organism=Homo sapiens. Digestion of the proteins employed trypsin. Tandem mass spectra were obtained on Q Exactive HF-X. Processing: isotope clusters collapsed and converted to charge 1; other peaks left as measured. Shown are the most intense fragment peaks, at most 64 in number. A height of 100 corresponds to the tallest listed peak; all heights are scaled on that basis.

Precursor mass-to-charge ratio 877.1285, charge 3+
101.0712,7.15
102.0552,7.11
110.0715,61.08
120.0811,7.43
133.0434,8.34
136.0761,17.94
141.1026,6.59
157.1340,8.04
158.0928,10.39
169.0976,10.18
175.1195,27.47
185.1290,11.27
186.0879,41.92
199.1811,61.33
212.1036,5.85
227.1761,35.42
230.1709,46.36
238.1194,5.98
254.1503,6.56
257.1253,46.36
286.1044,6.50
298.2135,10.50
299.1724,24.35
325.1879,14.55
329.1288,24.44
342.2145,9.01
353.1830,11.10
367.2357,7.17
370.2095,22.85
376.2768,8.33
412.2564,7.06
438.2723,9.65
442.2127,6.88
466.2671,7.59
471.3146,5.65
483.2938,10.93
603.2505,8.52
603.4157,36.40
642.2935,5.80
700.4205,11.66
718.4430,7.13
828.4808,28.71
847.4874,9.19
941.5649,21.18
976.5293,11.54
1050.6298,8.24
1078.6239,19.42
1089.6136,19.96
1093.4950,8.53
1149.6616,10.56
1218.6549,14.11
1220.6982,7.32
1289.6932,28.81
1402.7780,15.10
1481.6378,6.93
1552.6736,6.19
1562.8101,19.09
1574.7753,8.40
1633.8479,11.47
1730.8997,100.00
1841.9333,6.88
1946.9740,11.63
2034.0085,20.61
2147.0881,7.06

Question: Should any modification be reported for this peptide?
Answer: Yes. Modification(s): carbamidomethylation on C12 and a TMT 6/10/11-plex tag on K20.

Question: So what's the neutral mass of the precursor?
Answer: 2628.364 Da, calculated as (m/z − 1.00728) × 3.

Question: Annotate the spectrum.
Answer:
y1: 175.1195
y3: 603.4157
y4: 718.4430
y5: 847.4874
y6: 976.5293
y7: 1089.6136
y8: 1218.6549
y9: 1289.6932
y10: 1402.7780
y11: 1562.8101
y12: 1633.8479
y13: 1730.8997
y15: 1946.9740
y16: 2034.0085
y17: 2147.0881
b2: 227.1761
b3: 298.2135
b4: 412.2564
b5: 483.2938
y1-NH3: 158.0928
y14-H2O: 1841.9333
b5-NH3: 466.2671
a2: 199.1811
internal-PA-CO: 141.1026
internal-IA-CO: 157.1340
internal-PA: 169.0976
internal-IA: 185.1290
internal-AN: 186.0879
internal-ANA: 257.1253
internal-IAN: 299.1724
internal-PAC(cam): 329.1288
internal-IANA: 370.2095
internal-PAC(cam)L: 442.2127
internal-PAC(cam)LAE: 642.2935
imm(E): 102.0552
imm(C(cam)): 133.0434
tag ion: 230.1709

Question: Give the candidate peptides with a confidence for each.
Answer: IIANALSSEPAC(cam)LAEIEEDK(tmt)AR, 0.99

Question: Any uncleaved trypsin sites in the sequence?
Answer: Missed cleavages: 1; C-terminal to K20.

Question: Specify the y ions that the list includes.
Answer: y1, y3, y4, y5, y6, y7, y8, y9, y10, y11, y12, y13, y15, y16 and y17.

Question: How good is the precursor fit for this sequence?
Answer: The calculated m/z is 877.1283, so the error is +0.2 ppm.

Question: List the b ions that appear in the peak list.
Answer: b2, b3, b4 and b5.